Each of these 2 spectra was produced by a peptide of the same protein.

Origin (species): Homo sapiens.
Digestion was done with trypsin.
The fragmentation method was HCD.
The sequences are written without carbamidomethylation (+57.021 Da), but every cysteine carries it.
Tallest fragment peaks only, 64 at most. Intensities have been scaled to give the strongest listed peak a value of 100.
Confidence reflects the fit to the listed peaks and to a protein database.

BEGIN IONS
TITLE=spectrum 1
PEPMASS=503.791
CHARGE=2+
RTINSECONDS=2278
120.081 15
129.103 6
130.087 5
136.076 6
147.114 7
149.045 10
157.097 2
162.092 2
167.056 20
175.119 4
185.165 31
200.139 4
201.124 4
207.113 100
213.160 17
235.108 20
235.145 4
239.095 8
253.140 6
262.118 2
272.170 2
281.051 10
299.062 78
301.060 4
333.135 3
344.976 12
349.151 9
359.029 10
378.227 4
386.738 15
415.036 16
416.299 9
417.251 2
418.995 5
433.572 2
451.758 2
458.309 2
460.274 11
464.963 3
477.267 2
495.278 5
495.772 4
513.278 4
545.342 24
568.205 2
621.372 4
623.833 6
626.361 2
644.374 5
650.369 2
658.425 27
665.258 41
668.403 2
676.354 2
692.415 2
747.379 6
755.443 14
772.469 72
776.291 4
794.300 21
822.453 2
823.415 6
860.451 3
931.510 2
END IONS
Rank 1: SFNLERIK
Conf.: 0.99
Other contenders: none close
Peak annotations: 120.08: imm(F) | 129.10: y1-H2O | 130.09: y1-NH3 | 147.11: y1 | 207.11: a2 | 235.11: b2 | 262.12: internal FN | 349.15: b3 | 378.23: y6-NH3++ | 386.74: y6++ | 416.30: y3 | 451.76: y7-NH3++ | 460.27: y7++ | 495.28: precursor-NH3++ | 513.28: internal NLER | 545.34: y4 | 658.43: y5 | 747.38: b6 | 755.44: y6-NH3 | 772.47: y6

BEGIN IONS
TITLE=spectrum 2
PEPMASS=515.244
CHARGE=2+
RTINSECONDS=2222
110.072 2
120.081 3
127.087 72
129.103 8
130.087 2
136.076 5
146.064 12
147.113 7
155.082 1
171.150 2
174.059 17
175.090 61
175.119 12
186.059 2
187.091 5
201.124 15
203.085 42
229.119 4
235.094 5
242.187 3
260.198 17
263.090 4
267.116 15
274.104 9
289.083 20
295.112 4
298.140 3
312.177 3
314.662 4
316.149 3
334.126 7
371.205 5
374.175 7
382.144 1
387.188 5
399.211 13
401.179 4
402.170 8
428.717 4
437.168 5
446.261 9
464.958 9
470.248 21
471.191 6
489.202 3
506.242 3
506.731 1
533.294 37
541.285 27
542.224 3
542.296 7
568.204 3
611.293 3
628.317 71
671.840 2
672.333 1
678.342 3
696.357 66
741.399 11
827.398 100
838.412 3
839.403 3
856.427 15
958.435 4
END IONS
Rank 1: (+42.01)-MDLSAASHR
Conf.: 0.99
Other contenders: none close
Peak annotations: 110.07: imm(H) | 146.06: a1 | 174.06: b1 | 175.12: y1 | 289.08: b2 | 298.14: internal DLS-H2O | 312.18: y2 | 314.66: y6++ | 316.15: internal DLS | 371.21: y7++ | 374.18: a3 | 387.19: internal DLSA | 399.21: y3 | 402.17: b3 | 428.72: y8++ | 470.25: y4 | 471.19: b4-H2O | 489.20: b4 | 506.24: precursor-H2O++ | 506.73: precursor-NH3++ | 541.29: y5 | 542.22: b5-H2O | 611.29: y6-NH3 | 628.32: y6 | 741.40: y7 | 838.41: y8-H2O | 839.40: y8-NH3 | 856.43: y8

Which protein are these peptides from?
Aldo-keto reductase family 1 member D1 (AKR1D1, P51857).

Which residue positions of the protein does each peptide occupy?
MDLSAASHR (1-9), SFNLERIK (274-281).

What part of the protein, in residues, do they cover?
covered=17; length=326 residues; coverage=5%